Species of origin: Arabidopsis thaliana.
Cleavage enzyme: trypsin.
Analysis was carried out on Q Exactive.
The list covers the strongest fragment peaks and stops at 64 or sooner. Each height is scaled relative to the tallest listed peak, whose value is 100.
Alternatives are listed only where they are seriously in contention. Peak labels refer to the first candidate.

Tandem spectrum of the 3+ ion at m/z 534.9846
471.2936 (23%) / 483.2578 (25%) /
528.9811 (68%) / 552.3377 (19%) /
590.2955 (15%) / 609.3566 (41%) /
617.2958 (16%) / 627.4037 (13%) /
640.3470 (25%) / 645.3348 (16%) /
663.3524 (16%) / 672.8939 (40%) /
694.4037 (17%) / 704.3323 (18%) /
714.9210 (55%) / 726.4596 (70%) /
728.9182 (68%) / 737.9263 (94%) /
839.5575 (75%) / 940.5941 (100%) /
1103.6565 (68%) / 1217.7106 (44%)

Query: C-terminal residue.
K, lysine.

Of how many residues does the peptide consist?
It has 15 residues.

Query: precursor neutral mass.
1601.932 Da, i.e. (m/z − 1.00728) × 3.

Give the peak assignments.
471.2936 y(5) | 627.4037 y(6) | 726.4596 y(7) | 839.5575 y(8) | 940.5941 y(9) | 1103.6565 y(10) | 552.3377 y(10)^2 | 1217.7106 y(11) | 609.3566 y(11)^2 | 694.4037 y(13)^2 | 737.9263 y(14)^2 | 663.3524 b(6) | 728.9182 b(14)^2 | 483.2578 b(5)-NH3 | 645.3348 b(6)-H2O | 528.9811 prec-H2O^3

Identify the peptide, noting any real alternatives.
KSGINYTIVRPGGLK (confidence 99%)

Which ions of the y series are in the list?
y5, y6, y7, y8, y9, y10, y11, y13 and y14.

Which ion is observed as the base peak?
The signal at m/z 940.5941 is annotated y(9): the last 9 residues (TIVRPGGLK), charge 1+.